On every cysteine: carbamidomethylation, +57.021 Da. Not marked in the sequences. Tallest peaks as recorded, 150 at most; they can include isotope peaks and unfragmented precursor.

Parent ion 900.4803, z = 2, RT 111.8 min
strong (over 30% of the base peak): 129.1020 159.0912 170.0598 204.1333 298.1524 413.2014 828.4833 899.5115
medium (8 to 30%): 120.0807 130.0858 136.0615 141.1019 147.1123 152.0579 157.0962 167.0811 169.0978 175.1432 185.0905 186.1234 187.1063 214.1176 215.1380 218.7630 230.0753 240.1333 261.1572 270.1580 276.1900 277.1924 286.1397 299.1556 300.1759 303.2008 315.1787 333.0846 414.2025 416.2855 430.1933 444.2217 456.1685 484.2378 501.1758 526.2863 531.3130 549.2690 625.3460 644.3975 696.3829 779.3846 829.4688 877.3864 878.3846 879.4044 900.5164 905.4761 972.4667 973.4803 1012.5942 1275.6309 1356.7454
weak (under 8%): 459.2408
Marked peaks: y1-H2O = 129.1020; y1-NH3 = 130.0858; int AP-CO = 141.1019; y1 = 147.1123; int VG = 157.0962; W immonium = 159.0912; int PS-H2O = 167.0811; int AP = 169.0978; int PS = 185.0905; y2-H2O = 186.1234; y2-NH3 = 187.1063; y2 = 204.1333; int TL = 215.1380; b2-NH3 = 298.1524; b2-NH3 isotope = 299.1556; y3 = 303.2008; b2 = 315.1787; int PSLD = 413.2014; int PSLD isotope = 414.2025; y4 = 416.2855; int KEGD = 430.1933; b3 = 444.2217; int PSLDL = 526.2863; y5 = 531.3130; y6 = 644.3975; y8 = 828.4833; b9 = 972.4667; y10 = 1012.5942; y14 = 1356.7454
Candidate peptides:
#1 WKEGDATLAPSLDLVGK [confident]
PTMs: none
Chemical formula: C81H130N20O26
Calculated monoisotopic mass: 1798.9465 Da
Precursor mass error: -0.3 ppm
Bond coverage: 10 of 16
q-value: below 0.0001
Measured neutral mass: 1798.946 Da

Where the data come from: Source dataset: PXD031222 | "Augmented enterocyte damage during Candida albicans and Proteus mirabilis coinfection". Species listed for the study: Candida albicans and Proteus mirabilis HI4320. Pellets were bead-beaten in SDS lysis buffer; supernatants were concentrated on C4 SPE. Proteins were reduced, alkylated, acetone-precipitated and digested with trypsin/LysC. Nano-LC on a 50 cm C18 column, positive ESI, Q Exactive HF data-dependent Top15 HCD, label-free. The digesting enzyme was trypsin. Mass spectrometer used: Q Exactive HF.